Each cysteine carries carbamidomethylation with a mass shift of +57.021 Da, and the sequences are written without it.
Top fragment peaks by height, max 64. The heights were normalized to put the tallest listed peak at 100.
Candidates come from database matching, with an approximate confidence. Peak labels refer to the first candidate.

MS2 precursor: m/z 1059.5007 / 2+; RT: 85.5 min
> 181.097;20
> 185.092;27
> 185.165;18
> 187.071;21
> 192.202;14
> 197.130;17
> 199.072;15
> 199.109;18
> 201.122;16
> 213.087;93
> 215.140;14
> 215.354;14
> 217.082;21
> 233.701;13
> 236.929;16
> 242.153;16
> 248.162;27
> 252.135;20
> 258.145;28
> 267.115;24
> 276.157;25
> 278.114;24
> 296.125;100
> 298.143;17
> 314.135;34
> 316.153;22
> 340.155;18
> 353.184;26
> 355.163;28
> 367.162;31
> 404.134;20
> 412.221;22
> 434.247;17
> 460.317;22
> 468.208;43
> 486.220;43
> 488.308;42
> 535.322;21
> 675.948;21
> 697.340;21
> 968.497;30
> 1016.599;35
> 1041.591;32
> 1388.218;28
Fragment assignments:
| m/z | ion |
|---|---|
| 296.13 | b3-H2O |
| 213.09 | b2 |
| 486.22 | b5 |
| 468.21 | b5-H2O |
| 488.31 | y4 |
| 314.14 | b3 |
| 367.16 | b4-H2O |
| 968.50 | y8 |
| 258.15 | y2-H2O |
| 185.09 | a2 |
| 276.16 | y2 |
| 316.15 | SEV internal |
| 217.08 | SE internal |
| 181.10 | PT-H2O internal |
| 199.11 | PT internal |
| 298.14 | SEV-H2O internal |
| 197.13 | LT-H2O internal |
| 199.07 | SE-H2O internal |
| 215.14 | LT internal |
Candidate peptides:
  DPTATMYEQLTYSEVLEK (probable)
Calculated mass: 2116.9875 Da
Mass error: -0.3 ppm
Matched intensity: 54%
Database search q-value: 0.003
Order taken from the database: D1-P2, A4-T5, M6-L10, T11-E14, V15-L16, E17-K18

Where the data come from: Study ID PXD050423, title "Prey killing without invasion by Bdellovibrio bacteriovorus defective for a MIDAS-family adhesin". The sample: organism: Escherichia coli prey with Bdellovibrio bacteriovorus predator; strain: B. bacteriovorus HD100 Δbd0875 on E. coli S17-1; material: empty bdelloplasts enriched by Percoll gradient; genotype: predator deletion of bd0875 (MIDAS adhesin). Digestion of the proteins employed trypsin. Spectra were acquired by HCD fragmentation; the instrument was Q Exactive.